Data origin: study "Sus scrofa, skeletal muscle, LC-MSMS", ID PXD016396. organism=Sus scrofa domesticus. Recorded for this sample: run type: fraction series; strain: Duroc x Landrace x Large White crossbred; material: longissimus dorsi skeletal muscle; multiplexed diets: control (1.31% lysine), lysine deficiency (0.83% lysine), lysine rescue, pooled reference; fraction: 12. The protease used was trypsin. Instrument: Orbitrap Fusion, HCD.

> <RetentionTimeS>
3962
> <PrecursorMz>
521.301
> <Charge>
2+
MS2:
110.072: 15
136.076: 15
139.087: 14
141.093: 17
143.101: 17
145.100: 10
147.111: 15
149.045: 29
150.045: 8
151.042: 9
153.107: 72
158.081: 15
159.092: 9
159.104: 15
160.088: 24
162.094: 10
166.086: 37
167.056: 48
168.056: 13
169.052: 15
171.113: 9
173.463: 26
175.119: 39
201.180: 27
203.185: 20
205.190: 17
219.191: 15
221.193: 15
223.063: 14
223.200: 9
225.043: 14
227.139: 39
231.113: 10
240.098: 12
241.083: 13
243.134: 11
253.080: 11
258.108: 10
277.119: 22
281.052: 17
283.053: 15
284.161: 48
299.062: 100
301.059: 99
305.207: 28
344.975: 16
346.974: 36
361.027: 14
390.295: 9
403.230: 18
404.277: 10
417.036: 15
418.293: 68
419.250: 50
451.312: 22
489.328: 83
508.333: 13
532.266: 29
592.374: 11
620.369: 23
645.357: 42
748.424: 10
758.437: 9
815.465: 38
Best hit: [Acetyl]-ALGLIEVER [confident]
Modified residues: acetylation on the N-terminus
Share of listed intensity explained: 15%
Backbone bonds with an ion: 5 of 8
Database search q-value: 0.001
Fragment assignments: 175.12 y(1); 227.14 b(2); 284.16 b(3); 403.23 y(3); 645.36 y(5); 758.44 y(6); 815.47 y(7)